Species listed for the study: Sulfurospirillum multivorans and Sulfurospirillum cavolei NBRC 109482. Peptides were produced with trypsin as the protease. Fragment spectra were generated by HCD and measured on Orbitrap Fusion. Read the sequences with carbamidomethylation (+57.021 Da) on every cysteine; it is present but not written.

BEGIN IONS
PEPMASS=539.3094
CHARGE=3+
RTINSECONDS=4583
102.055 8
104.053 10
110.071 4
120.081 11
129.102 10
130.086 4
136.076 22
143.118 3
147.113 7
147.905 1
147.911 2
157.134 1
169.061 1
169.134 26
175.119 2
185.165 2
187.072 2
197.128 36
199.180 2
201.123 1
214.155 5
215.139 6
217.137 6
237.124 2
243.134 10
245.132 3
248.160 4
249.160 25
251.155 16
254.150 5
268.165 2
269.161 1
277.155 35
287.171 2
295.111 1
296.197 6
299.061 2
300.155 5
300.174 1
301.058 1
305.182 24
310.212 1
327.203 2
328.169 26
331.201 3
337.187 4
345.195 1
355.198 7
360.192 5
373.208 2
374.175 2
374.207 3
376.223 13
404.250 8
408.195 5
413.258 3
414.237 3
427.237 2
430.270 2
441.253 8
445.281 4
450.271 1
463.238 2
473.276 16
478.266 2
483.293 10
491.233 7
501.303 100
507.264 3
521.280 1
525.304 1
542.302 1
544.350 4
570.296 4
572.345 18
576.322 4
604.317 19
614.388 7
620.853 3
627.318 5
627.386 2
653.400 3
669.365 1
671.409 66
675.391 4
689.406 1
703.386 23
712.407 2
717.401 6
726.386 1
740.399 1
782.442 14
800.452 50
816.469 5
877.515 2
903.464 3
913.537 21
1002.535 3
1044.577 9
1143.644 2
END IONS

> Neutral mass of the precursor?
Multiplying (m/z − 1.00728) by 3 gives a neutral mass of 1614.906 Da.

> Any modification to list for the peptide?
No modification to report.

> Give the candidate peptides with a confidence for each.
1. YLVPVMLEGLPVGTK	firm, 99%

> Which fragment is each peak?
E immonium 102.055
M immonium 104.053
y1-H2O 129.102
y1-NH3 130.086
Y immonium 136.076
y1 147.113
internal EG-H2O 169.061
internal VP-CO 169.134
internal EG 187.072
internal VP 197.128
internal LE-CO 215.139
internal ML-CO 217.137
internal LE 243.134
internal ML 245.132
y2 248.160
a2 249.160
y5 2+ 251.155
internal PVG 254.150
internal GLP 268.165
b2 277.155
y3-H2O 287.171
internal VPV 296.197
internal LEG 300.155
y3 305.182
internal LVP 310.212
y7-H2O 2+ 327.203
internal PVM 328.169
internal PVGT 355.198
internal MLE 374.175
b3 376.223
y4 404.250
y12 3+ 414.237
internal VPVM 427.237
internal PVML 441.253
a4 445.281
b4 473.276
y5-H2O 483.293
y5 501.303
a5 544.350
internal PVMLE 570.296
b5 572.345
y6 614.388
y12 2+ 620.853
internal PVMLEG 627.318
y7-H2O 653.400
y7 671.409
a6 675.391
b6 703.386
y8-H2O 782.442
y8 800.452
b7 816.469
y9 913.537
b9 1002.535
y10 1044.577
y11 1143.644